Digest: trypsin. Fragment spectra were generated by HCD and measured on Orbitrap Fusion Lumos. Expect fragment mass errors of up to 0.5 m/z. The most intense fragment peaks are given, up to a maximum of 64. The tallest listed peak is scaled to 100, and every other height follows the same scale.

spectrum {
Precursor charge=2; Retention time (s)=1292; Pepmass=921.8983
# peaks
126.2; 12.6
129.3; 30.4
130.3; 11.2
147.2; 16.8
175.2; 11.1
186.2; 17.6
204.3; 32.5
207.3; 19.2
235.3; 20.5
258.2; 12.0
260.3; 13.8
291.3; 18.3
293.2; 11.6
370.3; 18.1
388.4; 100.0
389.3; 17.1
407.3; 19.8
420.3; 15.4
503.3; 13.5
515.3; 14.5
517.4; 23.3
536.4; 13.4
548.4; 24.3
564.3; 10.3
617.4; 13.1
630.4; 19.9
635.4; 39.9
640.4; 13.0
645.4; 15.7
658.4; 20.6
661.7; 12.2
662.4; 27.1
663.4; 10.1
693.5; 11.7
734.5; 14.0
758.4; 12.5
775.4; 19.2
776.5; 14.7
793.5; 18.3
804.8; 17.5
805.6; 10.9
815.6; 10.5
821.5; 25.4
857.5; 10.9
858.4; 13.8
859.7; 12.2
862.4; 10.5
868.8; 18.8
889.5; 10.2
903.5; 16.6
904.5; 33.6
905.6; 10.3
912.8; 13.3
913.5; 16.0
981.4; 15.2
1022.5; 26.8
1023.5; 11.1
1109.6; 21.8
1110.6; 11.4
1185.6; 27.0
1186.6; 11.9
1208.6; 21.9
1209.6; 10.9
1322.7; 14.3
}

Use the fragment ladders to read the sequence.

The precursor m/z of 921.8983 at charge 2+ translates to a neutral mass of 1841.782 Da.

y series, read from the C-terminus, beginning at water plus a proton (19.018):
y1 147.2: +128.2 = K/Q
y2 204.3: +57.1 = G
y3 291.3: +87.0 = S
y4 388.4: +97.1 = P
y5 548.4: +160.0 = C(+57.02)
y6 635.4: +87.0 = S
y7 734.5: +99.1 = V
y8 862.4: +127.9 = K/Q
y9 1022.5: +160.1 = C(+57.02)
y10 1185.6: +163.1 = Y
y11 1322.7: +137.1 = H
From the last y ion to the intact peptide (MH+): 520.1 = residues not identified by this step

The b-ion series, read from the N-terminus, with a start of 1.007 (one proton):
b2 235.3: +234.3 = tentatively A + Y, or F + S, or H + P, or M(+15.99) + S, order unknown
b4 420.3: +185.0 = tentatively A + N, or G + K/Q, order unknown
b6 658.4: +238.1 = tentatively H + T, order unknown
b7 821.5: +163.1 = Y
b8 981.4: +159.9 = C(+57.02)
b9 1109.6: +128.2 = K/Q
b10 1208.6: +99.0 = V

Joining the ladders at b 420.3 and y 1322.7: 100.8 = T

Combined: [234.3 Da][185.0 Da]THYC[+57.0215](K/Q)VSC[+57.0215]PSG(K/Q). These steps give only the mass of each gap.

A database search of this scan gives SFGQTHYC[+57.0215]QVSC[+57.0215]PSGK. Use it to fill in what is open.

234.3 Da is SF, whose residues add up to 234.100.
185.0 Da is GQ, whose residues add up to 185.080.
Its calculated mass is 1841.783 Da, and the precursor gives 1841.782.

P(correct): 99%
Interpreted peaks: y1-H2O 129.3; y1 147.2; y2-H2O 186.2; y2 204.3; a2 207.3; b2 235.3; y3 291.3; y4-H2O 370.3; y4 388.4; y4 13C 389.3; b4 420.3; b5-H2O 503.3; y5 548.4; y6-H2O 617.4; a6 630.4; y6 635.4; b6-H2O 640.4; b6 658.4; y7 734.5; a7 793.5; b7 821.5; y8 862.4; b8 981.4; y9 1022.5; y9 13C 1023.5; b9 1109.6; b9 13C 1110.6; y10 1185.6; y10 13C 1186.6; b10 1208.6; b10 13C 1209.6; y11 1322.7